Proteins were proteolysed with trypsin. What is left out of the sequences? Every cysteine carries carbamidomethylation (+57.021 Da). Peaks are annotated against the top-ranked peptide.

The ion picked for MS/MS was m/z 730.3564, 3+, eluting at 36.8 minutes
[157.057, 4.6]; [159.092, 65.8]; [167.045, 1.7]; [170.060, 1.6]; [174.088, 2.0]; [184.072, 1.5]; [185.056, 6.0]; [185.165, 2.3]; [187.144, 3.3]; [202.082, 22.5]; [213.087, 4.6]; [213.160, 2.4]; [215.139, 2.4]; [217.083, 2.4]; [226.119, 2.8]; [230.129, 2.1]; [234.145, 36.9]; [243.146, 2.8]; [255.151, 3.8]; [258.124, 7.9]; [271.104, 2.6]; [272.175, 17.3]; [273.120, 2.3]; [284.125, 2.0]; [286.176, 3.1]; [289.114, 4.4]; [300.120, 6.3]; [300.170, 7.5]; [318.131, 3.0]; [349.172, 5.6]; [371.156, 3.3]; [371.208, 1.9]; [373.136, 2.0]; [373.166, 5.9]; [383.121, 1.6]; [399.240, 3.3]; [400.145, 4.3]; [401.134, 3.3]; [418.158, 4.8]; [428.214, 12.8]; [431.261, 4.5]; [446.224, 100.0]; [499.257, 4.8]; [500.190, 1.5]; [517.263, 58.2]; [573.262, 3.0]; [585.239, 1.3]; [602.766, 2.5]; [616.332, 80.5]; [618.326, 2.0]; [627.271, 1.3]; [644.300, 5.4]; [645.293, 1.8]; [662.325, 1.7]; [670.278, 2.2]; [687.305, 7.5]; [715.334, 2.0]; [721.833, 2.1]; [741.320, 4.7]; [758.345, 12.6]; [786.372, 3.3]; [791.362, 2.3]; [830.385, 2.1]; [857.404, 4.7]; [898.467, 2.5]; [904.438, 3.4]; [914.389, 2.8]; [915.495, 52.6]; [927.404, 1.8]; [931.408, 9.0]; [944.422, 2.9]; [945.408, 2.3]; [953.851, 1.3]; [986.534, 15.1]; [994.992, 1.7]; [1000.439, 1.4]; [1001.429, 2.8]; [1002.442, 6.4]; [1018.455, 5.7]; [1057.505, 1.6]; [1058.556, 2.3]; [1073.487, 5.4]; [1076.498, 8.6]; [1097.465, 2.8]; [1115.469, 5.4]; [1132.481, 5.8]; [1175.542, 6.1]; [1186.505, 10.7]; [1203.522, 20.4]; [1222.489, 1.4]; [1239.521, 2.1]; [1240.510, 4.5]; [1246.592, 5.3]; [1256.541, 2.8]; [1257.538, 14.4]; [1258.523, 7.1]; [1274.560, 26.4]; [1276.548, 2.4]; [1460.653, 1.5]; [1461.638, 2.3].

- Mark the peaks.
  234.145 (y2 +SK); 349.172 (y3 +D); 446.224 (y4 +P); 517.263 (y5 +A); 616.332 (y6 +V); 915.495 (y8 +WI); 986.534 (y9 +A); 202.082 (b2 +SN); 289.114 (b3 +S); 418.158 (b4 +E); 931.408 (b9); 1018.455 (b10 +S); 1132.481 (b11 +N); 1203.522 (b12 +A); 1274.560 (b13 +A); 1460.653 (b14 +W); 428.214 (y4-18); 499.257 (y5-18); 898.467 (y8-17); 184.072 (b2-18); 185.056 (b2-17); 271.104 (b3-18); 400.145 (b4-18); 401.134 (b4-17); 500.190 (b5-17); 914.389 (b9-17); 1000.439 (b10-18); 1001.429 (b10-17); 1115.469 (b11-17); 1186.505 (b12-17); 1256.541 (b13-18); 1257.538 (b13-17); 174.088 (a2); 185.165 (internal-IV-28); 213.087 (internal-PD); 213.160 (internal-IV); 217.083 (internal-SE); 230.129 (internal-AW-28); 243.146 (internal-NK); 258.124 (internal-AW); 272.175 (internal-WI-28); 273.120 (internal-SNA); 284.125 (internal-APD); 300.120 (internal-PDS); 300.170 (internal-WI); 371.156 (internal-APDS); 371.208 (internal-AWI); 399.240 (internal-WIV); 159.092 (immonium W)

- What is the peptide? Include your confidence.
  SNSEVNKGDSNAAWIVAPDSK
Confidence: high
Probable second peptide in the scan: TIAVGDLESNAQSR, charge 2, m/z 730.87; its peaks: 215.139 (b2); 286.176 (b3); 662.325 (y6); 791.362 (y7); 1076.498 (y10)